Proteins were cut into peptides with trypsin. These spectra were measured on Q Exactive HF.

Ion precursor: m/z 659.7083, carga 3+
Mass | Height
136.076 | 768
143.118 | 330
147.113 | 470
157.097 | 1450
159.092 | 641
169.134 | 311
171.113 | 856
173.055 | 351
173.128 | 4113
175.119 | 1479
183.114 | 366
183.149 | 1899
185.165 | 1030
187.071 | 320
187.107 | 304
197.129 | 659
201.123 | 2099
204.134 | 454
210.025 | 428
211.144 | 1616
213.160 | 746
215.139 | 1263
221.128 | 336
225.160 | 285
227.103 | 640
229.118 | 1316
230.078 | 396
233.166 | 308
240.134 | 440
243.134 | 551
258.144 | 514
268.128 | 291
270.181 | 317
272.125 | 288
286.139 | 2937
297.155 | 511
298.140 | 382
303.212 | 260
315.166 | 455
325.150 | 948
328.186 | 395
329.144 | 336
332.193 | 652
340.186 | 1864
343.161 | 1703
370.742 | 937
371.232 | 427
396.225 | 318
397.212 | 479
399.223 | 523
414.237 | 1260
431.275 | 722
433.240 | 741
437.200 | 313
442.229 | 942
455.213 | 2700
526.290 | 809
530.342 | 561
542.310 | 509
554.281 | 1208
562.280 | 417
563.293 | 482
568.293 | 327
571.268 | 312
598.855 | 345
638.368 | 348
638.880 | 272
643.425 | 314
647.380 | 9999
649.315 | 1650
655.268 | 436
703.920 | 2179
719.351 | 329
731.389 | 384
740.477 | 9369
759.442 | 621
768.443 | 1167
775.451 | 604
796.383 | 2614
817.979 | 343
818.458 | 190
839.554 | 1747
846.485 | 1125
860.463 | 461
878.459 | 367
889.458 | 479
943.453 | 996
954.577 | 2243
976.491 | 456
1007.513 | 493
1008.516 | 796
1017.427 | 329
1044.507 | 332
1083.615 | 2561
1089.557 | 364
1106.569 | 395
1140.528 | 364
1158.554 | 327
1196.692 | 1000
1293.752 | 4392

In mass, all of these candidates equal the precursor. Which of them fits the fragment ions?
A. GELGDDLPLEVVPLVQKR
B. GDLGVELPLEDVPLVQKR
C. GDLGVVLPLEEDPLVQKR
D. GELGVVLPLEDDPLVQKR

B. Matched b and y ion counts: 9 for A, 24 for B, 14 for C and 8 for D.

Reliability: 99%
Fragment ions: 175.119: y1, 303.212: y2, 431.275: y3, 530.342: y4, 643.425: y5, 740.477: y6, 370.742: y6(2+), 839.554: y7, 954.577: y8, 1083.615: y9, 542.310: y9(2+), 1196.692: y10, 598.855: y10(2+), 1293.752: y11, 647.380: y11(2+), 703.920: y12(2+), 768.443: y13(2+), 817.979: y14(2+), 846.485: y15(2+), 173.055: b2, 286.139: b3, 343.161: b4, 442.229: b5, 571.268: b6, 638.368: y11-H2O(2+), 759.442: y13-H2O(2+), 268.128: b3-H2O, 325.150: b4-H2O, 258.144: a3, 414.237: a5, 143.118: internal-LG-CO, 157.097: internal-GV, 169.134: internal-VP-CO, 171.113: internal-LG, 183.149: internal-LP-CO, 185.165: internal-LV-CO, 197.129: internal-VP, 211.144: internal-LP, 213.160: internal-LV, 215.139: internal-EL-CO, 229.118: internal-DL, 243.134: internal-EL, 270.181: internal-LGV, 340.186: internal-ELP, 399.223: internal-LGVE, 455.213: internal-PLED, 554.281: internal-PLEDV
Looks chimeric with: TVGGGDDAFNTFFSETGAGK [z=3] - 147.113: y1, 201.123: b2, 204.134: y2, 315.166: b4, 332.193: y4, 433.240: y5, 562.280: y6, 649.315: y7, 796.383: y8, 943.453: y9